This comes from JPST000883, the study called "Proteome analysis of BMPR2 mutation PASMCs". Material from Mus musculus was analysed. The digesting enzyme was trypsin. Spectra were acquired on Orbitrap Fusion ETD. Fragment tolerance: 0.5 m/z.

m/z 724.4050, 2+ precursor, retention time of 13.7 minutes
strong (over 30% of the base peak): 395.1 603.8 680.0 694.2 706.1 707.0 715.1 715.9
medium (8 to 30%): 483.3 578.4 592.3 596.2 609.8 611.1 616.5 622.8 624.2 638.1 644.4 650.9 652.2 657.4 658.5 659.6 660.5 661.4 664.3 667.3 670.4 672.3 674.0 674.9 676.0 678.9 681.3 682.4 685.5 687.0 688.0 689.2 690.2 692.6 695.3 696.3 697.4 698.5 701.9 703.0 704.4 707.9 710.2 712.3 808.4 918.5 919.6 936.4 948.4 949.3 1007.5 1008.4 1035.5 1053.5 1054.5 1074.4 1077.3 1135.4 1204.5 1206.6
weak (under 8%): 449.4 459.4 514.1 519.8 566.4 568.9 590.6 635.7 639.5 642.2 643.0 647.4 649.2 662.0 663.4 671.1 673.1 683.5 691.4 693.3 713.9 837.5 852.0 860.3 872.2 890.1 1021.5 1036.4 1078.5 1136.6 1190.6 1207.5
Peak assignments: 715.1 precursor-H2O++, 395.1 y3, 603.8 y11++, 660.5 y12++, 1007.5 y9, 697.4 b7, 638.1 y5, 936.4 y8, 1053.5 b10, 1206.6 y11, 1008.4 y9 isotope, 808.4 y7, 1035.5 b10-H2O, 1135.4 y10, 1207.5 y11 isotope
Ranked matches:
1. KIAQAQGLKDGYR (0.99)
PTMs: none
Elemental formula: C63H106N20O19
Theoretical neutral mass: 1446.7943 Da
Explained intensity: 19%
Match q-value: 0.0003
Organism: Mus musculus
Neutral mass: 1446.795 Da
Residues the ladder does not order: K9-D10, G11-R13